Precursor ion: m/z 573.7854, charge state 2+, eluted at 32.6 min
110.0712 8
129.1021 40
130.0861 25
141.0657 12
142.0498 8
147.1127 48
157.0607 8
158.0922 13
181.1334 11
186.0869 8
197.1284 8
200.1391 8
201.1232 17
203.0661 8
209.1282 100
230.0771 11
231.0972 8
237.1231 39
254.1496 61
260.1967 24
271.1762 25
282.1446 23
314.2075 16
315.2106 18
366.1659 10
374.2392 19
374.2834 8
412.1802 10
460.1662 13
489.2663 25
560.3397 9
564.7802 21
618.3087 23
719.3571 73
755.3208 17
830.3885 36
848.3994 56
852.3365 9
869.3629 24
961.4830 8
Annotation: [(147.11, "y1 +K"), (260.20, "y2 +I"), (374.24, "y3 +N"), (489.27, "y4 +D"), (618.31, "y5 +E"), (719.36, "y6 +T"), (848.40, "y7 +E"), (961.48, "y8 +L"), (186.09, "b1 +[Carbamidomethyl]-Q"), (129.10, "y1-H2O"), (130.09, "y1-NH3"), (830.39, "y7-H2O"), (282.14, "b2-NH3"), (755.32, "b6-H2O"), (869.36, "b7-H2O"), (158.09, "a1"), (271.18, "a2"), (564.78, "p-H2O 2+"), (230.08, "internal-DN"), (231.10, "internal-ET"), (460.17, "internal-TEDN")]
Best hit: [Carbamidomethyl]-QLETEDNIK
Match probability: 0.85
Modified residues: carbamidomethylation on the N-terminus
Precursor mass error: -0.2 ppm
Backbone bonds with an ion: 8 of 8
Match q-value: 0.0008
Protein: Retinal-specific phospholipid-transporting ATPase ABCA4 (ABCA4, F1MWM0)
Protein positions: 1606-1614
Neutral mass: 1145.556 Da

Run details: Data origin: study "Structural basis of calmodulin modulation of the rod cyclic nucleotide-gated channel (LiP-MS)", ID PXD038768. The sample was taken from Bos taurus. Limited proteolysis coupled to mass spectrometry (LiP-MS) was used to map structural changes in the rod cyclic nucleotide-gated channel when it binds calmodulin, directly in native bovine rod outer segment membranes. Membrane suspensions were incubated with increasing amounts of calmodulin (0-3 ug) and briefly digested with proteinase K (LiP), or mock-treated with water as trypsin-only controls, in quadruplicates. Sample details: material: rod outer segment membranes. Enzymatic digestion was performed using trypsin. Instrument: Orbitrap Exploris 480 (fragmentation by HCD).